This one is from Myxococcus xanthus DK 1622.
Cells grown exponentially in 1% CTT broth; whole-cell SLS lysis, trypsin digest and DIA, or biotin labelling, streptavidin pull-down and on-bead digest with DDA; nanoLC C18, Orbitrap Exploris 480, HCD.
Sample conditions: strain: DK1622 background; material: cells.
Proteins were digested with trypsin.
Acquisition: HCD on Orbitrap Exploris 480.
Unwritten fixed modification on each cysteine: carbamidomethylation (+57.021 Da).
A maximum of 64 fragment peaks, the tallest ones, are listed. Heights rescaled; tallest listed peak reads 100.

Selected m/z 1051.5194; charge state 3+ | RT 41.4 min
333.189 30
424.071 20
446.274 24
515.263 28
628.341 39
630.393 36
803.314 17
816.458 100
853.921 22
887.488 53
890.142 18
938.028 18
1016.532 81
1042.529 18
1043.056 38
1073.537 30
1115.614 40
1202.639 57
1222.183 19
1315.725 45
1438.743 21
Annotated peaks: [(333.19, "y3"), (446.27, "y4"), (515.26, "b4"), (628.34, "b5"), (630.39, "y6"), (816.46, "y8"), (887.49, "y9"), (1016.53, "y10"), (1073.54, "b10"), (1115.61, "y11"), (1202.64, "y12"), (1315.73, "y13")]
Candidate sequences:
1) IQCLLGSTAEGSAEYDAALSVEAGEALLSAR - good, 90%
Formula: C133H218N36O50S
Share of listed intensity explained: 75%
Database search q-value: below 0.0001
Residues the ladder does not order: I1-L4, G6-E10, G11-A18, G24-E25, A26-L27, S29-R31